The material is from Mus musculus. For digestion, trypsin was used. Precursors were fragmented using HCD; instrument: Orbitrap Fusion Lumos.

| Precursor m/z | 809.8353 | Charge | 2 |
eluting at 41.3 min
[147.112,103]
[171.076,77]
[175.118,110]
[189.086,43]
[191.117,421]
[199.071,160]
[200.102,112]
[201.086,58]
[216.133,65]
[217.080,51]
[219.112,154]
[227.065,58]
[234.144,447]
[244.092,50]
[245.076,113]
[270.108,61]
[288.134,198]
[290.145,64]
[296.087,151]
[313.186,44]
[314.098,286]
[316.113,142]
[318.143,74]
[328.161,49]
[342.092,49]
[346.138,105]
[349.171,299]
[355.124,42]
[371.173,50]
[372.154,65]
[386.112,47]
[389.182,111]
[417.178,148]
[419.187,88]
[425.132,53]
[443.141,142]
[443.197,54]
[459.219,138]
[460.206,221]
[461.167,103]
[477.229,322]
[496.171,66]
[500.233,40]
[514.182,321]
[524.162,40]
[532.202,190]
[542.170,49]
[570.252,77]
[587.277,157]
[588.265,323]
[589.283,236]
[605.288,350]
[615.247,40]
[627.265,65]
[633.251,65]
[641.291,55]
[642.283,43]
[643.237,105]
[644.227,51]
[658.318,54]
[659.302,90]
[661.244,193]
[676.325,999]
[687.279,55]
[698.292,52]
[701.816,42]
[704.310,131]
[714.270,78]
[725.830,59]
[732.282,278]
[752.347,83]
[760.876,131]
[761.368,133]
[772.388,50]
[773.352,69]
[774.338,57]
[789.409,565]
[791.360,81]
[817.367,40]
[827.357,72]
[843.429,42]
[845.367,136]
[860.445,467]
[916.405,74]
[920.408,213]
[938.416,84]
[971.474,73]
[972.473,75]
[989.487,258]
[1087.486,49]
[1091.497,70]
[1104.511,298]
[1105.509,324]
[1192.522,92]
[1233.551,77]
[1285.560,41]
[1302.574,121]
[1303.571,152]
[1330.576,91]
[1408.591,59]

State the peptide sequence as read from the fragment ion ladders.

The precursor appears at m/z 809.8353 with charge 2+; its neutral mass is 1617.656 Da.

Starting from water plus a proton (19.018), the y series reads from the C-terminus:
y1 147.112: +128.094 = K
y2 234.144: +87.032 = S
y3 349.171: +115.027 = D
y4 477.229: +128.058 = Q
y5 605.288: +128.059 = Q
y6 676.325: +71.037 = A
y7 789.409: +113.084 = L/I
y8 860.445: +71.036 = A
y9 989.487: +129.042 = E
y10 1104.511: +115.024 = D
y11 1233.551: +129.040 = E
Subtracting the last y ion from MH+: 385.11 = a gap, not read here

From a start of one proton (1.007), the b ions read from the N-terminal end:
b2 219.112: +218.105 = possibly A + F (order not shown)
b3 386.112: +167.000 = S(+79.97)

Result: [gap 218.105]S[Phospho]EDEALAQQDSK, incomplete where a mass is shown. Leu and Ile weigh the same, so both are written L.

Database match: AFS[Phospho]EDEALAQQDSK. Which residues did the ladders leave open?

- AF: calculated 218.106, observed 218.105
Total: 1617.656 Da calculated, 1617.656 Da from the precursor.

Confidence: 99%
Identified fragments:
m/z 676.33: y6
m/z 789.41: y7
m/z 860.45: y8
m/z 234.14: y2
m/z 191.12: a2
m/z 605.29: y5
m/z 1105.51: y10 isotope
m/z 588.27: y5-NH3
m/z 477.23: y4
m/z 349.17: y3
m/z 1104.51: y10
m/z 732.28: b7-H3PO4
m/z 989.49: y9
m/z 460.21: y4-NH3
m/z 288.13: b3-H3PO4
m/z 661.24: b6-H3PO4
m/z 532.20: b5-H3PO4
m/z 587.28: y5-H2O
m/z 219.11: b2
m/z 1303.57: y12-H3PO4 isotope
m/z 417.18: b4-H3PO4
m/z 316.11: int DEA
m/z 459.22: y4-H2O
m/z 845.37: b8-H3PO4
m/z 1302.57: y12-H3PO4
m/z 245.08: int ED
m/z 200.10: int AQ
m/z 147.11: y1
m/z 659.30: y6-NH3
m/z 1233.55: y11
m/z 972.47: y9-H2O isotope
m/z 916.41: b9-H3PO4
m/z 971.47: y9-H2O
m/z 216.13: y2-H2O
m/z 201.09: int EA
m/z 227.07: int ED-H2O
m/z 658.32: y6-H2O
m/z 217.08: int ED-CO
m/z 772.39: y7-NH3
m/z 244.09: int QD
m/z 1087.49: y10-NH3
m/z 328.16: int AQQ
m/z 386.11: b3
m/z 313.19: int LAQ